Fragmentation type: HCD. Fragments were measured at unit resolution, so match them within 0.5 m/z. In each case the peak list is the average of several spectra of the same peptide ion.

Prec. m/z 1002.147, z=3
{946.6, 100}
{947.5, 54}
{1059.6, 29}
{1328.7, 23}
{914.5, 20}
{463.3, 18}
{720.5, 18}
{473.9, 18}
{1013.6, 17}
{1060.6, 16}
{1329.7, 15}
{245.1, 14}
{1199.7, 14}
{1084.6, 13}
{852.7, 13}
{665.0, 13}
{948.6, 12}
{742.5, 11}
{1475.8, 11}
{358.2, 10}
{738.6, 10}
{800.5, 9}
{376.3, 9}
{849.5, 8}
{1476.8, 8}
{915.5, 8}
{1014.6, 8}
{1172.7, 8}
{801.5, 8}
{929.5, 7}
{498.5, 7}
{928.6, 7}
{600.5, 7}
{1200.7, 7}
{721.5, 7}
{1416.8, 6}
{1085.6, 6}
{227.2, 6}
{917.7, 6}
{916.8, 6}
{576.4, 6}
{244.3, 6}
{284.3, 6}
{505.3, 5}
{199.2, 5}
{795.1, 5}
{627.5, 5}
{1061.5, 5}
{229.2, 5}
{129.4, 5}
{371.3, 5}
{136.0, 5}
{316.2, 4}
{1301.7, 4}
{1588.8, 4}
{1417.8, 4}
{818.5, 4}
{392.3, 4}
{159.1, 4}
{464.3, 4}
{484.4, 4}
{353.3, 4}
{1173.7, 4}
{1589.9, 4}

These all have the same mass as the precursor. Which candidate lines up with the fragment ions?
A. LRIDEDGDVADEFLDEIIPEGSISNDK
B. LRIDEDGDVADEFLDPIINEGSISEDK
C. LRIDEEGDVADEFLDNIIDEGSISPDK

Select A (LRIDEDGDVADEFLDEIIPEGSISNDK).

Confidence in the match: 0.99
What each peak is: 244.3 -> y2-H2O | 245.1 -> y2-NH3 | 358.2 -> y3-H2O | 376.3 -> y3 | 463.3 -> y4 | 464.3 -> y4 13C | 473.9 -> y9(2+) | 498.5 -> b4 | 576.4 -> y5 | 600.5 -> b11(2+) | 627.5 -> b5 | 665.0 -> b12(2+) | 720.5 -> y7 | 721.5 -> y7 13C | 738.6 -> b13(2+) | 742.5 -> b6 | 795.1 -> b14(2+) | 849.5 -> y8 | 852.7 -> b15(2+) | 914.5 -> b8 | 915.5 -> b8 13C | 928.6 -> y9-H2O | 929.5 -> y9-NH3 | 946.6 -> y9 | 947.5 -> y9 13C | 1013.6 -> b9 | 1014.6 -> b9 13C | 1059.6 -> y10 | 1060.6 -> y10 13C | 1084.6 -> b10 | 1085.6 -> b10 13C | 1172.7 -> y11 | 1173.7 -> y11 13C | 1199.7 -> b11 | 1200.7 -> b11 13C | 1301.7 -> y12 | 1328.7 -> b12 | 1329.7 -> b12 13C | 1416.8 -> y13 | 1417.8 -> y13 13C | 1475.8 -> b13 | 1476.8 -> b13 13C | 1588.8 -> b14 | 1589.9 -> b14 13C